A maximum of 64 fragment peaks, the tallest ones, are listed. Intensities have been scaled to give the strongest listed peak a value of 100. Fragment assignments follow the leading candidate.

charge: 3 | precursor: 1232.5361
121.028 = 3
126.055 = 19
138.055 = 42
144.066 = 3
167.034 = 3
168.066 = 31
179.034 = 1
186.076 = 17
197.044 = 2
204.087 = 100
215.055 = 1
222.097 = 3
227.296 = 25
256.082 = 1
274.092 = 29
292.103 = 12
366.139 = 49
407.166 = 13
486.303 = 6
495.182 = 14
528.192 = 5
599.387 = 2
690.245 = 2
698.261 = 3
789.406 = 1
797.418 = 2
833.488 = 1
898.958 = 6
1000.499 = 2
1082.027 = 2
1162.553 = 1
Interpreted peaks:
y4: 486.303
y5 +L: 599.387
y7 +SF: 833.488
HexNAc fragment oxonium: 138.055
HexNAc fragment oxonium: 144.066
HexNAc-2H2O oxonium: 168.066
HexNAc-H2O oxonium: 186.076
HexNAc oxonium: 204.087
HexHexNAc oxonium: 366.139
Hex2HexNAc oxonium: 528.192
Y0++: 797.418
Y1++: 898.958
Y2++: 1000.499
Y4++: 1162.553
Top candidate: M[Oxidation]IENGSLSFLPTLR with an N-glycan of about 2102 Da, composition not settled, probability 90%
Measured neutral mass: 3694.586 Da

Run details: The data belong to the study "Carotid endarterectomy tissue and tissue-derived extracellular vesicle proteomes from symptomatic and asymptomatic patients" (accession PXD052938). Sampled organism(s): Homo sapiens. The digestion used trypsin. For these measurements the instrument was Orbitrap Exploris 480 and fragmentation was done by HCD.